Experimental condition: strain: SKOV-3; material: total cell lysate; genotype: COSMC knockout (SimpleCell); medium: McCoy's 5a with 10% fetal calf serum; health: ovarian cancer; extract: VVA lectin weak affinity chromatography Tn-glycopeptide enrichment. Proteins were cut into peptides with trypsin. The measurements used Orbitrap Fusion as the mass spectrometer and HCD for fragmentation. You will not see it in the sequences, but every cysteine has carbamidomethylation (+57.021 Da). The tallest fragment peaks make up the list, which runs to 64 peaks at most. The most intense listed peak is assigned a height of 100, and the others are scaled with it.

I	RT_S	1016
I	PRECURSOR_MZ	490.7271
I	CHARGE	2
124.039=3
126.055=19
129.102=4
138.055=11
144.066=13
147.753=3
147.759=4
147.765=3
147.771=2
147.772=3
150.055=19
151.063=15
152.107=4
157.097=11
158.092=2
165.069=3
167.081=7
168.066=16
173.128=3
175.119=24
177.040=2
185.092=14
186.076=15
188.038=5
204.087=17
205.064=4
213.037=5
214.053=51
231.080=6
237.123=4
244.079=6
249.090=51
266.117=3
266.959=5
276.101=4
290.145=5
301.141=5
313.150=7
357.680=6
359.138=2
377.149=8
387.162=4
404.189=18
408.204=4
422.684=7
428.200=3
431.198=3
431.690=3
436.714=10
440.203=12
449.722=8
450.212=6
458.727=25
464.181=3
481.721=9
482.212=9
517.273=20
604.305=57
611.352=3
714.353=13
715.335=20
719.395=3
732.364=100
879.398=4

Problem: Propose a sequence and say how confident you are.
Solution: TM[+15.9949]QSLNDR - high

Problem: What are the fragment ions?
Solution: 158.092 is y1-NH3, 175.119 is y1, 185.092 is b2-CH4SO, 231.080 is b2-H2O, 249.090 is b2, 276.101 is internal M[+15.9949]Q, 290.145 is y2, 313.150 is b3-CH4SO, 357.680 is y6-H2O(2+), 359.138 is b3-H2O, 377.149 is b3, 387.162 is y3-NH3, 404.189 is y3, 408.204 is y7-CH4SO(2+), 431.198 is y7-H2O(2+), 431.690 is y7-NH3(2+), 440.203 is y7(2+), 458.727 is precursor-CH4SO(2+), 464.181 is b4, 481.721 is precursor-H2O(2+), 482.212 is precursor-NH3(2+), 517.273 is y4, 604.305 is y5, 714.353 is y6-H2O, 715.335 is y6-NH3, 732.364 is y6, 879.398 is y7

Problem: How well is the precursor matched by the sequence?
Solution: Expected m/z 490.7269; deviation +0.4 ppm.